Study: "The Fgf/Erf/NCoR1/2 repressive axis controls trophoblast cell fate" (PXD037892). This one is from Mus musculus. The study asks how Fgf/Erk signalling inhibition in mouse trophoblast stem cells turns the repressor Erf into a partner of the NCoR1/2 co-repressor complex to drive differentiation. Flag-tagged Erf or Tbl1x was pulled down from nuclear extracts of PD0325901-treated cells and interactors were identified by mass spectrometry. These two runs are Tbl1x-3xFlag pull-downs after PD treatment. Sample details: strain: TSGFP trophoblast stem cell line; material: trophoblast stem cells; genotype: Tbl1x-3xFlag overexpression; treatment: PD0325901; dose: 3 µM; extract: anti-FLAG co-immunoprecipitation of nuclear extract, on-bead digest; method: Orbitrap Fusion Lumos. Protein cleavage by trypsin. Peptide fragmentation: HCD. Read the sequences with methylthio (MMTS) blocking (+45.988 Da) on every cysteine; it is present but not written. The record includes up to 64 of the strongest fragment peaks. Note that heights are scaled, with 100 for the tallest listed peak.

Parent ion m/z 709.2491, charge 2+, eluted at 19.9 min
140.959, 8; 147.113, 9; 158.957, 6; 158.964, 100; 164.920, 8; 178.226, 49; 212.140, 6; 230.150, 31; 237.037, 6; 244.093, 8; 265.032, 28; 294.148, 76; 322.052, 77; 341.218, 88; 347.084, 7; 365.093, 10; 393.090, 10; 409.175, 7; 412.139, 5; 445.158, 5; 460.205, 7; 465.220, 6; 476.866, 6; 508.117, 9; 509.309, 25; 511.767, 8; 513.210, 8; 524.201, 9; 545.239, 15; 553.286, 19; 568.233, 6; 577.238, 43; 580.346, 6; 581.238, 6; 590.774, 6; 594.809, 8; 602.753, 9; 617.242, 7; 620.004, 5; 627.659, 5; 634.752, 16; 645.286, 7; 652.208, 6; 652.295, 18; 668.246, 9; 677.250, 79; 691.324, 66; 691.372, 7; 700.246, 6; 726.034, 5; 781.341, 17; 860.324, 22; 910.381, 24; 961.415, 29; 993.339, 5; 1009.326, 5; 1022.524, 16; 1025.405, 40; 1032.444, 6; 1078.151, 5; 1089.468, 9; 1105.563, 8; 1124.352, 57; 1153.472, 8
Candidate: CDGADEEKDDM(+15.99)K
Probability: 0.99
Modifications: oxidation on M11
Calculated monoisotopic mass: 1416.4843 Da
Precursor error: -0.5 ppm
Share of listed intensity explained: 56%
Cleavages seen: 11 of 11
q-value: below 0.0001
From protein: Protein LLP homolog (Llph, Q9D945)
Location: 67-78
Residues the ladder does not order: none
Peak labels: y1 = 147.113, y2 = 294.148, y3 = 409.175, y4 = 524.201, y5 = 652.295, y6 = 781.341, y7 = 910.381, y8 = 1025.405, y8^2 = 513.210, y10 = 1153.472, y10^2 = 577.238, y11^2 = 634.752, b2 = 265.032, b3 = 322.052, b4 = 393.090, b5 = 508.117, b9 = 1009.326, b10 = 1124.352, y2-CH4SO = 230.150, y4-CH4SO = 460.205, y8-CH4SO = 961.415, y9-CH4SO = 1032.444, y10-CH4SO = 1089.468, y10-CH4SO^2 = 545.239, y10-H2O^2 = 568.233, y11-CH4SO^2 = 602.753, a2 = 237.037, a4 = 365.093, parent-CH4SO^2 = 677.250, parent-H2O^2 = 700.246, internal DGA = 244.093, internal ADEE = 445.158